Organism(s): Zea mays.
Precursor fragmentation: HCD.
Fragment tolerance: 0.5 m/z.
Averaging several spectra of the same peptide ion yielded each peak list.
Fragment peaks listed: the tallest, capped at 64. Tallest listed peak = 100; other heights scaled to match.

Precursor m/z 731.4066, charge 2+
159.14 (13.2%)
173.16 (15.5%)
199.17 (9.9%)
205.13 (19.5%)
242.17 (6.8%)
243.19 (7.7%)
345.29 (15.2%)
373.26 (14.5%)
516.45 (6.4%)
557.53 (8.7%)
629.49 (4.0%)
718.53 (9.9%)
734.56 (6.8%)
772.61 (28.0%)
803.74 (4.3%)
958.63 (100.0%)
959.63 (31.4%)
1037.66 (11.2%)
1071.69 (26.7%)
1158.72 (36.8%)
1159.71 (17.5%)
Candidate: FGVSIGESQIVGIR
Confidence: confident, 99%
Elemental formula: C65H108N18O20; Share of listed intensity explained: 77%; Cleavages seen: 7 of 13
Fragment ions: 958.63 -> y9 | 1158.72 -> y11 | 959.63 -> y9 isotope | 772.61 -> y7 | 1071.69 -> y10 | 205.13 -> b2 | 1159.71 -> y11 isotope | 345.29 -> y3 | 373.26 -> b4-H2O | 557.53 -> y5 | 629.49 -> y12(2+)